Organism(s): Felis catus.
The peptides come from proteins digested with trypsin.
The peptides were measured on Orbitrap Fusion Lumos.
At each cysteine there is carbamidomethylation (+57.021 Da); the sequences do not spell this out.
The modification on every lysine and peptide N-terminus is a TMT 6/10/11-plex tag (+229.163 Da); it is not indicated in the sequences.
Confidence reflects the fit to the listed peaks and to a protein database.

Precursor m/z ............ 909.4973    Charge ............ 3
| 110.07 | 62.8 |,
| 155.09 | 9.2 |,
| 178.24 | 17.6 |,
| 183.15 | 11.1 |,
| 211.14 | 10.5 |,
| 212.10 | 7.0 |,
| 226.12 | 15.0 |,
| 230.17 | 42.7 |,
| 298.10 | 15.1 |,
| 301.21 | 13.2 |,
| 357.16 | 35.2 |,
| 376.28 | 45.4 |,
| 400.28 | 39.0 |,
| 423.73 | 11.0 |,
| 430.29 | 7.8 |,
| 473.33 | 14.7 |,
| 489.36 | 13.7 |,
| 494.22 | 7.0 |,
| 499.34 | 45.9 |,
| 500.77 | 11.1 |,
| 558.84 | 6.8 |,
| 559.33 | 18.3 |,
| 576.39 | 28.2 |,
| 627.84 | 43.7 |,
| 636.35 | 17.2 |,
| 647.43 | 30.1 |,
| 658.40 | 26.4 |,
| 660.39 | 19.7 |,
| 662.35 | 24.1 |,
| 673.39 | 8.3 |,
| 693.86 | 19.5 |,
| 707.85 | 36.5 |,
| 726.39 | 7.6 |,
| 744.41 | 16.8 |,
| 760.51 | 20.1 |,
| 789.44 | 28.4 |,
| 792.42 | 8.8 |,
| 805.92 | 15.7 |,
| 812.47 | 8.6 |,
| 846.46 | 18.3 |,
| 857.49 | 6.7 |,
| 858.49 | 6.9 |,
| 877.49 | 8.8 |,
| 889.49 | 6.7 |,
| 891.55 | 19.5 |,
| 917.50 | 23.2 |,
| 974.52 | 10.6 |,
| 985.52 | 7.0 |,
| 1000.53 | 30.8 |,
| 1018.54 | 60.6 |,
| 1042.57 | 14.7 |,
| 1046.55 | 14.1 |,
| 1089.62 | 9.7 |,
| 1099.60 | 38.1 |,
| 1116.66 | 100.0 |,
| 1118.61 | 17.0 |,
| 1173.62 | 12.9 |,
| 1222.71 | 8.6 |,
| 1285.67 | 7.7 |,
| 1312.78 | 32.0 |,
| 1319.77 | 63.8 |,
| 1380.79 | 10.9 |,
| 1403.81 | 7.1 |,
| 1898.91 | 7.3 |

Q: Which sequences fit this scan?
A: SLEVMGATVHCPVPQMIASLK - very strong, 99%

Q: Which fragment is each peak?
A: 376.28 y_1 | 489.36 y_2 | 576.39 y_3 | 647.43 y_4 | 760.51 y_5 | 891.55 y_6 | 1116.66 y_8 | 558.84 y_8^2 | 1312.78 y_10 | 430.29 b_2 | 559.33 b_3 | 658.40 b_4 | 789.44 b_5 | 846.46 b_6 | 917.50 b_7 | 1018.54 b_8 | 627.84 b_10^2 | 707.85 b_11^2 | 805.92 b_13^2 | 1000.53 b_8-H2O | 1099.60 b_9-H2O | 889.49 a_7 | 226.12 internal PQ | 298.10 internal HC | 357.16 internal CPV | 494.22 internal VHCP | 110.07 imm(H) | 230.17 whole tag

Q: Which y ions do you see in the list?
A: y1, y2, y3, y4, y5, y6, y8 and y10.

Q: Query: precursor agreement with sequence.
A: A theoretical m/z of 909.4984 puts the error at -1.2 ppm.

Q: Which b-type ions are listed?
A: b2, b3, b4, b5, b6, b7, b8, b10, b11 and b13.